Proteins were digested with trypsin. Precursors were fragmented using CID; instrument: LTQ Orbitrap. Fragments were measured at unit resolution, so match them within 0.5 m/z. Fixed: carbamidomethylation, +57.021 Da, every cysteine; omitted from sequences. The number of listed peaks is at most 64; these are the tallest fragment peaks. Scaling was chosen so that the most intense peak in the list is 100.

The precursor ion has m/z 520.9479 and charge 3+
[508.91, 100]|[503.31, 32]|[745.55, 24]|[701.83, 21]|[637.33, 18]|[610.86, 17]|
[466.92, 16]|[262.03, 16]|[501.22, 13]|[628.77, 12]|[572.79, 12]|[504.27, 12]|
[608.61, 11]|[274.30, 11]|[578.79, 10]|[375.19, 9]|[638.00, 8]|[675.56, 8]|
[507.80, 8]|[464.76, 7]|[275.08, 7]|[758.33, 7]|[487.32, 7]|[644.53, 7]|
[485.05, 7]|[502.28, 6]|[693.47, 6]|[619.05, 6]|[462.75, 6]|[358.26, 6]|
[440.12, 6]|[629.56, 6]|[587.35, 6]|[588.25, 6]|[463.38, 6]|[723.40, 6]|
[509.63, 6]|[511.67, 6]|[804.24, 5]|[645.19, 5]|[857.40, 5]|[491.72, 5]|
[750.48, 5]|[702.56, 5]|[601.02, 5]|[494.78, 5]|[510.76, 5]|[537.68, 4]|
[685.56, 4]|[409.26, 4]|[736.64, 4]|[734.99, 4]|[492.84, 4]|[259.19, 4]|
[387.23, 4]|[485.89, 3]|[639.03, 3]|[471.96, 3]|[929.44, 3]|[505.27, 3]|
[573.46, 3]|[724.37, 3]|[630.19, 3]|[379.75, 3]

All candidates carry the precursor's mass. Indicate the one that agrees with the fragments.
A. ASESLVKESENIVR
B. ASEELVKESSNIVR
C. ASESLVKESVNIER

(B)
Counting the matched b and y ions gives 14 for A, 16 for B and 12 for C.

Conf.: near certain
Assigned peaks: 274.30: y2+, 387.23: y3+, 501.22: y4+, 675.56: y6+, 466.92: y8++, 572.79: y10++, 637.33: y11++, 701.83: y12++, 745.55: y13++, 578.79: b11-H2O++